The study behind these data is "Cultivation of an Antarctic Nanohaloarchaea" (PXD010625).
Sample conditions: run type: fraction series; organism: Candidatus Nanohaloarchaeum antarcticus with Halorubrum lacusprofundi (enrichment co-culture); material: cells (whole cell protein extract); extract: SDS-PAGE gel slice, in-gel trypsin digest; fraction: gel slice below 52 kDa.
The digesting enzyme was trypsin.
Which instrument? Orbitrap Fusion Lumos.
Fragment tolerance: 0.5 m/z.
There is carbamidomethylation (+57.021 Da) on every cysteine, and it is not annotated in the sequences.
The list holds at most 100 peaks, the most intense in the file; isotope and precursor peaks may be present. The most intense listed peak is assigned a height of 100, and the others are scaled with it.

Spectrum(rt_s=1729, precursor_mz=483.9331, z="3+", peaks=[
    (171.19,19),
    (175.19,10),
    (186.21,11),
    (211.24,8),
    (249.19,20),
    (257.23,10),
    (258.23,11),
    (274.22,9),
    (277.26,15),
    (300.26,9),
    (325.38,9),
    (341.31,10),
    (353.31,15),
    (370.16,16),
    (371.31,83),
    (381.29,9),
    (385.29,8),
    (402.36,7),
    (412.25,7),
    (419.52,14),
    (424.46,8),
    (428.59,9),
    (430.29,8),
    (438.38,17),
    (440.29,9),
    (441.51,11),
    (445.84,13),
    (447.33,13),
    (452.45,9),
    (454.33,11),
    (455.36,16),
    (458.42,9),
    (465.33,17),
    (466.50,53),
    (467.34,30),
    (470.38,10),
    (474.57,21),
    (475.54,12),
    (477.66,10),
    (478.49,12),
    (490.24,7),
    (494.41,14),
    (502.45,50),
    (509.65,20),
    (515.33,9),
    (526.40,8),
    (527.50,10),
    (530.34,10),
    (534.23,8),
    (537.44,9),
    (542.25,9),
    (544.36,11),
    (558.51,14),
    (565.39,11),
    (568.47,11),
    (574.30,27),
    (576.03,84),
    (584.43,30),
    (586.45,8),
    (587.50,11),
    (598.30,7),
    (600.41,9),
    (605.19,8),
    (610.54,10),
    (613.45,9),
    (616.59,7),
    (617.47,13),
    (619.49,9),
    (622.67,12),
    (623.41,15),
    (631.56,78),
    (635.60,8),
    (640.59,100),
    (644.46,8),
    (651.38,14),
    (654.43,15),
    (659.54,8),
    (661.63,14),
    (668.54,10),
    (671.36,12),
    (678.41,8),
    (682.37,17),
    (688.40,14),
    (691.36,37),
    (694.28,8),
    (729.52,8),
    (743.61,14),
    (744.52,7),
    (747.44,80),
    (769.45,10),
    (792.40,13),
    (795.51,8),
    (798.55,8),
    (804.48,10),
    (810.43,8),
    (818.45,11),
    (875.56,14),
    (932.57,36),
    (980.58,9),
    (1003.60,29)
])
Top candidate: AVEFAGKYNVPVR 99%
Modifications: none; Elemental formula: C67H104N18O18; Monoisotopic mass: 1448.7776 Da; Matched intensity: 42%; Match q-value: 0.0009; Precursor neutral mass: 1448.777 Da
Marked peaks: [(171.19, "b2"), (175.19, "y1"), (257.23, "y2-17"), (274.22, "y2"), (300.26, "b3"), (353.31, "y3-18"), (371.31, "y3"), (438.38, "y7(2+)"), (447.33, "b4"), (470.38, "y4"), (502.45, "y9(2+)"), (576.03, "y10(2+)"), (584.43, "y5"), (631.56, "y11-18(2+)"), (640.59, "y11(2+)"), (747.44, "y6"), (875.56, "y7"), (932.57, "y8"), (980.58, "b9"), (1003.60, "y9")]